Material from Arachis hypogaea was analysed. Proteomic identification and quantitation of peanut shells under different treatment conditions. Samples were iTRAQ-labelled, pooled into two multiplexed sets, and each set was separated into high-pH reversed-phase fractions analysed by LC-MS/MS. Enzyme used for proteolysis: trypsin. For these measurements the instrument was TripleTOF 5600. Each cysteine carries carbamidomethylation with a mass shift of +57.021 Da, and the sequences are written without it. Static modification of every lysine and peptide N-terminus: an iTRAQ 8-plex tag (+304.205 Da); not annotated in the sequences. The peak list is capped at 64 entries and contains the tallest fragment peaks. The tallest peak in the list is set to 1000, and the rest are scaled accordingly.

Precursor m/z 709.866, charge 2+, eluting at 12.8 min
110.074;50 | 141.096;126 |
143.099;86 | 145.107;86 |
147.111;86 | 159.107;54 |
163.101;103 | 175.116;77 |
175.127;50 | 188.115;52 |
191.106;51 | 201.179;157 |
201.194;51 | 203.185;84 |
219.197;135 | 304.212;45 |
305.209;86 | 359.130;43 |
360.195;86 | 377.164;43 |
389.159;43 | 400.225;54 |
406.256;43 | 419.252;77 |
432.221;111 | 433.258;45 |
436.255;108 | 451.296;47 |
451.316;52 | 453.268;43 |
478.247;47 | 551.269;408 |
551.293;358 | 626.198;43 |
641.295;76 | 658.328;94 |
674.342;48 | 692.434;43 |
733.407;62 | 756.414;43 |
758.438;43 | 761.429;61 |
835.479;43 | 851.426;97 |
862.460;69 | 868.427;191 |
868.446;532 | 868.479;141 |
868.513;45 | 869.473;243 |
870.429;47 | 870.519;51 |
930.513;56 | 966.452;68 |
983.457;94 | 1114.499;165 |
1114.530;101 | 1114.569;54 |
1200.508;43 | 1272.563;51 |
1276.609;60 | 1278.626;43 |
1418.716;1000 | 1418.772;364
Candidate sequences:
  MDPLPEQER	95%
Modifications: only the fixed ones | Calculated mass: 1417.7178 Da | Matched intensity: 17% | Bond coverage: 5 of 8 | Observed mass: 1417.717 Da | Order not shown by the fragments: P3-L4, P5-E6, Q7-E8
Fragment ions: y7 (868.446); y3 (432.221); b1 (436.255); y7-NH3 (851.426); y5 (658.328); y1 (175.116); y5-NH3 (641.295); y8-NH3 (966.452); b4 (761.429)